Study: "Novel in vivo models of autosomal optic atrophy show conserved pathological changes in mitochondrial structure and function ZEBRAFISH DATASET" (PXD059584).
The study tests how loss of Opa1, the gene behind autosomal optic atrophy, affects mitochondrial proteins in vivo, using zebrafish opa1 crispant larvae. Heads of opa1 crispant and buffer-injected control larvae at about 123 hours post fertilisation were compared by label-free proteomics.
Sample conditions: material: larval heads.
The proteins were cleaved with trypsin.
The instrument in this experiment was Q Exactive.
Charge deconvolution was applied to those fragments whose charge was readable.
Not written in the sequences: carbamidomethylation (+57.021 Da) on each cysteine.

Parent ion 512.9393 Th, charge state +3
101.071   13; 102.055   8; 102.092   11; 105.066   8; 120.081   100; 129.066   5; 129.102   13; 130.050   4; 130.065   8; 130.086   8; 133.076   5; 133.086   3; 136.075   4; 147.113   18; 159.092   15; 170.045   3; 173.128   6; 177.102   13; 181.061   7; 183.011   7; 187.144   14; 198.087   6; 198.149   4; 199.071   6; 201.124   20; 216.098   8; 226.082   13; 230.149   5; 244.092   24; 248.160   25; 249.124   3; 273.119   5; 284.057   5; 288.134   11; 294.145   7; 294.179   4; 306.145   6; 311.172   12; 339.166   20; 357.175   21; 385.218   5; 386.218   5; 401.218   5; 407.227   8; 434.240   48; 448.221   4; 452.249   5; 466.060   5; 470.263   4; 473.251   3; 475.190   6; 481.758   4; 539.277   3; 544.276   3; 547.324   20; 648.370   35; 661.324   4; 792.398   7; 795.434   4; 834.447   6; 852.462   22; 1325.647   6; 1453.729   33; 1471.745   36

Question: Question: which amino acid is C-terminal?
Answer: Lysine, i.e. K.

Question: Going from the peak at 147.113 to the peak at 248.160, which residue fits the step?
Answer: Here the gap is 101.047, a match for threonine (T) with its residue mass of 101.048.

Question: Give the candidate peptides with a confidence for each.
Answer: ENLLSQGFTIWTK, 99%

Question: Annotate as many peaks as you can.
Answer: 147.113 [y1 +K]; 248.160 [y2 +T]; 434.240 [y3 +W]; 547.324 [y4 +I]; 648.370 [y5 +T]; 795.434 [y6 +F]; 852.462 [y7 +G]; 244.092 [b2 +EN]; 357.175 [b3 +L]; 470.263 [b4 +L]; 129.102 [y1-H2O]; 130.086 [y1-NH3]; 230.149 [y2-H2O]; 834.447 [y7-H2O]; 481.758 [y8-H2O++]; 226.082 [b2-H2O]; 339.166 [b3-H2O]; 452.249 [b4-H2O]; 539.277 [b5-H2O]; 102.055 [a1]; 216.098 [a2]; 173.128 [internal LS-CO]; 201.124 [internal LS]; 249.124 [internal FT]; 273.119 [internal SQG]; 288.134 [internal WT]; 306.145 [internal GFT]; 401.218 [internal TIW]; 101.071 [immonium Q]; 120.081 [immonium F]; 159.092 [immonium W]